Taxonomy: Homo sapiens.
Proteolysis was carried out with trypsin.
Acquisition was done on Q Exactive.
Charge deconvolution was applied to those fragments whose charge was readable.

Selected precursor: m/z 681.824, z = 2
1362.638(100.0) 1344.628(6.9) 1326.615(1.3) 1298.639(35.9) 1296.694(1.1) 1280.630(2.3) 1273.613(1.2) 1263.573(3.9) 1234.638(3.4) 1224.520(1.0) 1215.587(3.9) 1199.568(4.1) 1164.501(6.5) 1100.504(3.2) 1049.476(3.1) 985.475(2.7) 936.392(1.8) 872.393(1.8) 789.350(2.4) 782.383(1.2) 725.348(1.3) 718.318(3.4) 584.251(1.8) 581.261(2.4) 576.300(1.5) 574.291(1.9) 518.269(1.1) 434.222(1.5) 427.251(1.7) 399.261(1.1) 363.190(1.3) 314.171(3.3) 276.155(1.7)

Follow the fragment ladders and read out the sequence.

For precursor m/z 681.824 and charge 2+: neutral mass 1361.633 Da.

The y series is read from the C-terminus and starts from water plus a proton (19.018):
y2 276.155: +257.137 = a gap that may be E + K, or R + T (this step gives no order)
y3 363.190: +87.035 = S
y4 434.222: +71.032 = A
y5 581.261: +147.039 = M(+15.99)
y6 718.318: +137.057 = H
y7 789.350: +71.032 = A
y8 936.392: +147.042 = M(+15.99)
y9 1049.476: +113.084 = L/I
y10 1164.501: +115.025 = D
y11 1263.573: +99.072 = V
Last y -> MH+ (whole peptide): 99.07 = V

b series, read from the N-terminus, beginning at a proton (1.007):
b? 314.171: +313.164 = unidentified residues
b? 427.251: +113.080 = L/I
b? 574.291: +147.040 = M(+15.99)
b? 782.383: +208.092 = a gap that may be A + H (this step gives no order)
b? 1215.587: +433.204 = unidentified residues
What is left from the last b ion to MH+ less water: 129.04 = E

Across the two ladders, b 1215.587 to the complement of y 276.155: 128.09 = K

matched_peptide = VVDLM[+15.9949]AHM[+15.9949]ASKE; calculated_mass = 1361.632 Da. The mass differences alone cannot distinguish L from I.

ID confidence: almost certain
Peak assignments: 276.155 is y2, 363.190 is y3, 434.222 is y4, 581.261 is y5, 718.318 is y6, 789.350 is y7, 936.392 is y8, 1049.476 is y9, 1164.501 is y10, 1263.573 is y11, 314.171 is b3, 427.251 is b4, 574.291 is b5, 782.383 is b7, 1215.587 is b11, 872.393 is y8-CH4SO, 985.475 is y9-CH4SO, 1100.504 is y10-CH4SO, 1199.568 is y11-CH4SO, 399.261 is a4, 1362.638 is precursor